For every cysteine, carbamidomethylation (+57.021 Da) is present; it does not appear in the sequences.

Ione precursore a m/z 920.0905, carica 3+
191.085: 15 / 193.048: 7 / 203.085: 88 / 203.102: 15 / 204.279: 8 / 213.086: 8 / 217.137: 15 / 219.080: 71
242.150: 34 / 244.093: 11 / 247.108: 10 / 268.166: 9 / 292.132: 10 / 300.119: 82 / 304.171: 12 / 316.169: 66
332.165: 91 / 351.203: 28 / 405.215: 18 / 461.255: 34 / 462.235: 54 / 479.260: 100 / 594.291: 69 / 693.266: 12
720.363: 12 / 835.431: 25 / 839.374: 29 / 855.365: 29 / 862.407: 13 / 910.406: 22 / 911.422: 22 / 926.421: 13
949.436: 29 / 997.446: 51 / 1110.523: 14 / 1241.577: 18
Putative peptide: MAILQYVTESM[Oxidation]AYMLSANMDQGFK
Est. probability: 75%
Also possible: M[Oxidation]AILQYVTESMAYMLSANMDQGFK, 15%; MAILQYVTESMAYM[Oxidation]LSANMDQGFK, 5%
Protein: Very long-chain specific acyl-CoA dehydrogenase, mitochondrial (Acadvl, P50544)
Species: Mus musculus
Measured neutral mass: 2757.250 Da
Peak assignments (best match): 191.085 -> internal-M[Oxidation]A-CO | 203.085 -> b2 | 219.080 -> internal-M[Oxidation]A | 242.150 -> internal-LQ | 244.093 -> internal-DQ | 292.132 -> internal-QY | 316.169 -> b3 | 332.165 -> internal-MLS | 351.203 -> y3 | 405.215 -> internal-LQY | 462.235 -> y4-NH3 | 479.260 -> y4 | 594.291 -> y5 | 720.363 -> b6 | 839.374 -> y7 | 855.365 -> y15(2+) | 910.406 -> y8 | 997.446 -> y9 | 1110.523 -> y10 | 1241.577 -> y11

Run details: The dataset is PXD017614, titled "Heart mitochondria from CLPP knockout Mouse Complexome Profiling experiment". The sample analysed here came from Mus musculus. Sample conditions: material: heart mitochondria; extract: digitonin, BN-PAGE gel slices. Peptides were produced with trypsin as the protease. Data were collected on Q Exactive. Multiply charged fragments may be listed at their singly charged m/z, since the data were charge-deconvoluted.